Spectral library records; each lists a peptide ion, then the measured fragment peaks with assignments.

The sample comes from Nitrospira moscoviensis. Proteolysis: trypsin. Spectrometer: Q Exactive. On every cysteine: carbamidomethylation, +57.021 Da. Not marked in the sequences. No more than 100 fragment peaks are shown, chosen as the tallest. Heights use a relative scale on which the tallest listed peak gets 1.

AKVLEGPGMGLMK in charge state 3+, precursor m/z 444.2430
100.112	0.05
101.071	0.03
102.055	0.04 (imm(E))
104.053	0.12 (imm(M))
110.071	0.16
112.087	0.07
114.091	0.03
120.080	0.25
127.086	0.08
129.102	0.27 (y1-H2O)
130.064	0.08
130.086	0.07 (y1-NH3)
136.075	0.15
141.102	0.03 (b3-H2O^2)
147.112	0.13 (y1)
149.044	0.06
155.081	0.04
158.092	0.03
159.091	0.03
167.054	0.21
170.059	0.02
171.112	0.02
175.086	0.05
175.118	0.13
184.107	0.02
185.164	0.05
199.179	0.03
200.069	0.02
200.139	0.04 (b2)
211.118	0.02
212.102	0.03
213.158	0.03
217.096	0.06
223.062	0.02
225.042	0.06
234.122	0.14
239.093	0.06
239.113	0.03
241.858	0.03
242.149	0.07
245.914	0.02
246.089	0.03
246.154	0.04
249.158	0.03
256.163	0.03
257.159	0.02
260.142	0.02 (y2-H2O)
263.879	0.03
263.924	0.03
271.142	0.06
274.185	0.15
278.151	0.10 (y2)
281.196	0.03 (b3-H2O)
281.889	0.06
302.594	0.03
313.153	0.03
323.135	0.02
323.606	0.03
325.810	0.02
331.177	0.03
332.611	0.05
341.017	0.06
341.149	0.05
342.995	0.04
359.026	1.00
359.635	0.03
360.132	0.03
362.708	0.08
367.188	0.14 (y7^2)
369.247	0.03
389.649	0.03
393.223	0.02
403.228	0.04
412.289	0.02 (b4)
413.164	0.02
413.226	0.04
413.664	0.07
414.160	0.05
428.229	0.02
429.088	0.03
442.114	0.02
448.257	0.10 (y4)
456.223	0.03
459.743	0.02
467.251	0.02
468.140	0.05
468.256	0.06
468.749	0.09
502.143	0.03
516.312	0.07
534.261	0.03
579.293	0.03 (y5)
587.349	0.13
598.351	0.03 (b6)
636.315	0.15 (y6)
724.407	0.07
733.365	0.03 (y7)
790.384	0.03 (y8)
825.447	0.05
963.472	0.02
Confidence: 99%

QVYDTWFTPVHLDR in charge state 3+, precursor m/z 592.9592
129.065	0.09
129.102	0.32
130.065	0.51
132.079	0.10
133.085	0.18
136.075	1.00 (imm(Y))
138.090	0.09
141.101	0.05
147.112	0.09
155.116	0.13
157.133	0.08
159.091	0.84 (imm(W))
167.055	0.06
169.133	0.17 (int(PV-CO))
170.059	0.17
171.075	0.05
171.111	0.07 (int(TP-CO))
171.148	0.05
173.128	0.07
175.118	0.59 (y1)
176.106	0.05
182.128	0.27
183.112	0.56
183.148	0.05
185.127	0.05
186.123	0.05
187.085	0.11
189.086	0.05 (int(DT-CO))
191.117	0.06
197.128	0.06 (int(PV))
199.105	0.05 (int(TP))
200.138	0.51 (a2)
201.122	0.06
210.122	0.11 (b2-H2O)
211.106	0.05 (b2-NH3)
214.118	0.04
215.138	0.05
217.080	0.14 (int(DT))
221.128	0.09 (int(FT-CO))
228.133	0.10 (b2)
233.091	0.08
235.144	0.06
239.093	0.24
249.123	0.13 (int(FT))
251.102	0.08 (int(YD-CO))
251.149	0.06 (int(HL))
255.144	0.08
260.138	0.13 (int(TW-CO))
268.977	0.07
270.122	0.05 (int(TW-H2O))
270.646	0.31 (y4^2)
272.170	0.06
277.117	0.05
279.096	0.27 (int(YD))
282.180	0.04
283.141	0.04
285.008	0.30
288.133	0.13 (int(TW))
289.133	0.07
290.145	0.07 (y2)
299.061	0.26
303.020	0.08
306.158	0.10
334.186	0.05 (int(PVH))
338.183	0.04
355.068	0.78
362.134	0.09 (int(YDT-H2O))
368.706	0.26 (y6^2)
373.184	0.06 (b3-H2O)
374.173	0.07 (b3-NH3)
380.146	0.12 (int(YDT))
385.149	0.06
397.219	0.06
403.228	0.19 (y3)
418.992	0.06
419.229	0.08 (y7^2)
478.278	0.07
488.208	0.11 (b4-H2O)
520.214	0.06
540.284	0.41 (y4)
553.348	0.09
556.289	0.04
563.299	0.05
571.249	0.08
572.243	0.08
577.293	0.09 (y9-NH3^2)
589.259	0.09 (b5-H2O)
590.249	0.05
639.352	0.17 (y5)
649.334	0.05
736.405	0.96 (y6)
772.432	0.12
775.343	0.07 (b6-H2O)
793.432	0.11
807.403	0.05
837.455	0.32 (y7)
922.408	0.05 (b7-H2O)
984.520	0.35 (y8)
1170.597	0.05 (y9)
1746.618	0.05
Confidence: 99%

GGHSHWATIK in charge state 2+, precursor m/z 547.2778
84.081	0.68 (imm(K-NH3))
86.097	0.89 (imm(L/I))
96.940	0.33
110.071	1.00 (imm(H))
117.591	0.15
129.102	0.66 (y1-H2O)
130.086	0.59 (y1-NH3)
147.112	0.85 (y1)
153.590	0.21
173.821	0.16
209.056	0.27
225.097	0.28 (int(HS))
234.097	0.36 (b3-H2O)
252.107	0.44 (b3)
260.196	0.29 (y2)
269.766	0.17
278.971	0.15
281.127	0.15
301.046	0.17
408.678	0.48 (b8-H2O^2)
432.277	0.21 (y4)
471.422	0.20
618.360	0.33 (y5)
816.348	0.25 (b8-H2O)
835.299	0.21
842.448	0.23 (y7)
966.736	0.22
Confidence: 99%